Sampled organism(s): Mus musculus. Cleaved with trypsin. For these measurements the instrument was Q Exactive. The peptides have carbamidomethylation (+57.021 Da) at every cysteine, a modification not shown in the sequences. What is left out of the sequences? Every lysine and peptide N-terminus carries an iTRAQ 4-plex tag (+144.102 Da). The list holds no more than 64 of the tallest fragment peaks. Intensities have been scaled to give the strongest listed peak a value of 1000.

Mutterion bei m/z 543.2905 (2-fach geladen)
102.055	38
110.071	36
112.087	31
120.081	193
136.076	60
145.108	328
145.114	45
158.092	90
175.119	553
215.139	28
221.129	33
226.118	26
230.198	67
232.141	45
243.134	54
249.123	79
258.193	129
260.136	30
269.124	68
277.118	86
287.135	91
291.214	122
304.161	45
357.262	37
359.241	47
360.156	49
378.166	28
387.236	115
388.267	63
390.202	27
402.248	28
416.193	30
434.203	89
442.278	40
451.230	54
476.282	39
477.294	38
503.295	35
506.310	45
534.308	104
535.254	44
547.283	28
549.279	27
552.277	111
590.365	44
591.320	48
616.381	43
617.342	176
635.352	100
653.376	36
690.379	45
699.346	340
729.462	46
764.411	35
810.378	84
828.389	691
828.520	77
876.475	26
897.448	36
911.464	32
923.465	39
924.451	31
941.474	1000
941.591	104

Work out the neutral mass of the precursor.
With 1.00728 as the proton mass, (m/z − 1.00728) × 2 = 1084.566 Da.

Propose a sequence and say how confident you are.
IEFTFER (99%)

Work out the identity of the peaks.
102.055 imm. E; 112.087 imm. R-NH3; 120.081 imm. F; 145.108 tag ion; 158.092 y1-NH3; 175.119 y1; 221.129 int(FT-CO); 230.198 a1; 249.123 int(FT); 258.193 b1; 277.118 int(EF); 287.135 y2-NH3; 304.161 y2; 359.241 a2; 360.156 int(EFT-H2O); 378.166 int(EFT); 387.236 b2; 434.203 y3-NH3; 451.230 y3; 506.310 a3; 534.308 b3; 535.254 y4-NH3; 552.277 y4; 617.342 b4-H2O; 635.352 b4; 699.346 y5; 764.411 b5-H2O; 810.378 y6-H2O; 828.389 y6; 911.464 b6

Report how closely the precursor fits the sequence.
Error -1.0 ppm vs. calculated m/z 543.2910.